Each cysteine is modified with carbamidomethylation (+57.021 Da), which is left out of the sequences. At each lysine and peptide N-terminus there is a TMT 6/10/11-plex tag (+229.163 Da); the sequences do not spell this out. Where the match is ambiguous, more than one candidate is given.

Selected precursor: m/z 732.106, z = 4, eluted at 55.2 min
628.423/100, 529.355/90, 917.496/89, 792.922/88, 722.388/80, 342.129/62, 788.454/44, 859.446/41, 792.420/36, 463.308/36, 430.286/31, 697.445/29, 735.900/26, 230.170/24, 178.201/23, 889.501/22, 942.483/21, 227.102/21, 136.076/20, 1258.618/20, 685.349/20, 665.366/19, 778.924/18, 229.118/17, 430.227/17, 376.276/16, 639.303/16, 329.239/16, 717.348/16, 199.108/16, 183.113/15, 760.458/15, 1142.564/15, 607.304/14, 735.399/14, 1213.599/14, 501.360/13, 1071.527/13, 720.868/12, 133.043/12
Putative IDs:
1. VTVVCEPEDYAGVAAEM(+15.99)HGSDSK (confidence 0.99)
Formula: C118[13C]8H199N29[15N]2O44S2; Backbone bonds with an ion: 14 of 22; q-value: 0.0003; Precursor neutral mass: 2924.395 Da; Order not fixed by the main ion series: P7-D9, Y10-A11, G12-V13, A14-M17, S20-D21
Peaks accounted for: immonium C(cam) (133.043) | immonium Y (136.076) | int. EP-CO (199.108) | int. EP (227.102) | tag ion (230.170) | b1 (329.239) | int. PED (342.129) | y1 (376.276) | y6++ (430.227) | b2 (430.286) | y2 (463.308) | a3 (501.360) | b3 (529.355) | y10-CH4SO++ (607.304) | b4 (628.423) | y10++ (639.303) | y4 (665.366) | y12-CH4SO++ (685.349) | y12++ (717.348) | y5 (722.388) | a5 (760.458) | b5 (788.454) | y6 (859.446) | a6 (889.501) | b6 (917.496) | y7-CH4SO (942.483) | y8-CH4SO (1071.527) | y9-CH4SO (1142.564) | y10-CH4SO (1213.599) | b9 (1258.618)

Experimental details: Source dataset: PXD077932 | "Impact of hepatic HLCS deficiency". The sample originates from Mus musculus. Recorded for this sample: run type: fraction series; material: liver; genotype: Hlcs floxed; time: 24 h fasted; tmt mix: eGFP-injected control and iCre-injected Hlcs liver knockout; fraction: 18. The peptides come from proteins digested with trypsin. For these measurements the instrument was Orbitrap Fusion Lumos and fragmentation was done by HCD.